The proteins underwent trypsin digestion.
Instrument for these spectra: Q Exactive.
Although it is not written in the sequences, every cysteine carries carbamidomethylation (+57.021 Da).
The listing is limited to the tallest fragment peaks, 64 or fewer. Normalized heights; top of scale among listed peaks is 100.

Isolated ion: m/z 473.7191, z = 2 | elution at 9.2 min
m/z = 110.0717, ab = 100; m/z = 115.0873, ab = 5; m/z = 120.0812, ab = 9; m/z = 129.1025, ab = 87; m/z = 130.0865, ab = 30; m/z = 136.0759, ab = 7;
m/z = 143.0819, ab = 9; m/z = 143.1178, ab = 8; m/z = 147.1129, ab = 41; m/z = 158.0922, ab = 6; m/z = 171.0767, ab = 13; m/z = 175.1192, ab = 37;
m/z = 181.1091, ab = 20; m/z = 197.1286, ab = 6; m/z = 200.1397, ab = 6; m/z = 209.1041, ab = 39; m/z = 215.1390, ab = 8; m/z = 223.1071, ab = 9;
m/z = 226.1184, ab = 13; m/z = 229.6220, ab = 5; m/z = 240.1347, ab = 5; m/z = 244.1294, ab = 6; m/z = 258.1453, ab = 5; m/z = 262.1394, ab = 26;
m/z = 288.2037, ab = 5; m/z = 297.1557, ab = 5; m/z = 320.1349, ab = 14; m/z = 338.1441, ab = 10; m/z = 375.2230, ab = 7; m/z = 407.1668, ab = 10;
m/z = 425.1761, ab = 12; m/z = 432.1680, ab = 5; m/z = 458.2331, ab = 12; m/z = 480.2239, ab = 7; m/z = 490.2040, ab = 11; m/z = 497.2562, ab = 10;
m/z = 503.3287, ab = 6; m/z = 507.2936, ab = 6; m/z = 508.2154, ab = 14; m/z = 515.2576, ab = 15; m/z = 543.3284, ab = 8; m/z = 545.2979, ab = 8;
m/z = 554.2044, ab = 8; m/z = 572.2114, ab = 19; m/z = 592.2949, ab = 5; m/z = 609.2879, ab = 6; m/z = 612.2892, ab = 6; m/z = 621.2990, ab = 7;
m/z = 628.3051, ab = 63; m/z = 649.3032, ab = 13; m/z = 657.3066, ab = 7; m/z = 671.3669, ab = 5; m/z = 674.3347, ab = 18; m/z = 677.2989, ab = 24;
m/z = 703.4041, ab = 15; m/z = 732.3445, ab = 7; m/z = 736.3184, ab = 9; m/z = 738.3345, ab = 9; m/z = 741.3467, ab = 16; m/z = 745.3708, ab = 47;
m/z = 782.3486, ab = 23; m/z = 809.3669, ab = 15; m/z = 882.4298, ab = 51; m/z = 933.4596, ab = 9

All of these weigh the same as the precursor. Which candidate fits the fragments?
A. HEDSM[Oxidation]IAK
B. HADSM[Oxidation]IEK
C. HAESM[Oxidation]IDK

HAESM[Oxidation]IDK, listed as C. Matched b and y fragment ions: 2 for A, 4 for B and 10 for C.

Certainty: high
Fragment matches:
y1: 147.1129
y2: 262.1394
y3: 375.2230
y5: 609.2879
y6: 738.3345
y7: 809.3669
b2: 209.1041
b3: 338.1441
b4: 425.1761
b5: 572.2114
y1-H2O: 129.1025
y1-NH3: 130.0865
y2-H2O: 244.1294
y6-CH4SO: 674.3347
y7-CH4SO: 745.3708
b3-H2O: 320.1349
b4-H2O: 407.1668
b5-CH4SO: 508.2154
b5-H2O: 554.2044
b6-CH4SO: 621.2990
a2: 181.1091
imm. H: 110.0717